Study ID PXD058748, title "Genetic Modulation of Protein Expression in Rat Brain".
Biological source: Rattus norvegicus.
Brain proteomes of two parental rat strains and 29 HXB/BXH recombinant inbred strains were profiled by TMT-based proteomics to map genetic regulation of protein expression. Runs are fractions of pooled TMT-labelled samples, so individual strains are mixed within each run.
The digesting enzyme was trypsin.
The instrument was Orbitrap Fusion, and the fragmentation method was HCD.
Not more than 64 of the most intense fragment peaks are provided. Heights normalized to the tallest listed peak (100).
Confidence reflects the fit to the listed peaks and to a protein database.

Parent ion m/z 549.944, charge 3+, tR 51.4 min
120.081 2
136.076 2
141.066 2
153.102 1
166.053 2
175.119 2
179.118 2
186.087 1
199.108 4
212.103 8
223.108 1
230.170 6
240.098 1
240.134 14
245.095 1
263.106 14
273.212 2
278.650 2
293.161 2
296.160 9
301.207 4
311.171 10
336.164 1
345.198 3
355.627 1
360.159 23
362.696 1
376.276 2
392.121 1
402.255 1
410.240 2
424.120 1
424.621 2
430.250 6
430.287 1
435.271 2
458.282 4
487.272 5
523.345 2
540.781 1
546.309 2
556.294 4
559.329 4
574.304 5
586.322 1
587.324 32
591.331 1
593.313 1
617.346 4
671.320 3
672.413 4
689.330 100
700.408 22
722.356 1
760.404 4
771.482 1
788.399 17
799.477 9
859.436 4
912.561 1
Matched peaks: {"166.053": "y1", "199.108": "y2-64", "230.170": "cleaved tag", "245.095": "y2-18", "263.106": "y2", "296.160": "y3-64", "345.198": "b1", "360.159": "y3", "430.287": "a2", "458.282": "b2", "559.329": "a3", "587.324": "b3", "672.413": "a4", "700.408": "b4", "771.482": "a5", "799.477": "b5", "912.561": "b6"}
Proposed peptide: (tmt)-DLEIVLC(cam)SEPPM(ox)
Probability: 0.99
Modifications: a TMT 6/10/11-plex tag on the N-terminus, carbamidomethylation on C7 and oxidation on M12; Elemental formula: C68[13C]4H119N14[15N]O24S2; Explained intensity: 38%; Bonds covered: 9 of 11; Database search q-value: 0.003; From protein: Calretinin (Calb2, P47728); Residues: 260-271; Protein's organism: Rattus norvegicus; Order not fixed by the main ion series: C7-E9